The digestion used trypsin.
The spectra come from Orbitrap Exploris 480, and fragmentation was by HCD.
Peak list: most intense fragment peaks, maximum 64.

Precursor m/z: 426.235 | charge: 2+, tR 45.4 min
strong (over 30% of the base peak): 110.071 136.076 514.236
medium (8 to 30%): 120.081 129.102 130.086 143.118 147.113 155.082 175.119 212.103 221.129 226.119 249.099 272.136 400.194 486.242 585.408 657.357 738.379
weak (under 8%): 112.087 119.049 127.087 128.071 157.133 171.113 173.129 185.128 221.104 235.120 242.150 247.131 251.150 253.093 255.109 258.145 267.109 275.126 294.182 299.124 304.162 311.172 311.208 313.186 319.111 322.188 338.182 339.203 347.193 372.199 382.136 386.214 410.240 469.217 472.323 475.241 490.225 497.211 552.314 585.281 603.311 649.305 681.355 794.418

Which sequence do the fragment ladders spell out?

Precursor: m/z 426.235; charge: 2+; neutral mass: 850.455 Da.

y series, read from the C-terminus, beginning at water plus a proton (19.018):
y1 175.119: +156.101 = R
y2 338.182: +163.063 = Y
y4 552.314: +214.132 = possibly L/I + T (order not shown)
y5 681.355: +129.041 = E
y6 738.379: +57.024 = G
Delta (MH+ - last y): 113.08 = L/I

So far the sequence reads LGE[gap 214.132]YR, with masses in place of the unread parts. L is written for L/I.

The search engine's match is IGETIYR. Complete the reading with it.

214.132 Da is TI, whose residues add up to 214.132.
Calculated mass 850.455 Da; observed 850.455 Da.

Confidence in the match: good, 95%
Annotated peaks:
112.087 imm R-NH3
136.076 imm Y
143.118 a2
171.113 b2
175.119 y1
338.182 y2
552.314 y4
681.355 y5
738.379 y6
Probably mixed in: RDQNYPGAIAIHHPNVAEK (5+), giving y1 147.113, b2 272.136, y3 347.193, b3 400.194, b4 514.236, y6 657.357, y7 794.418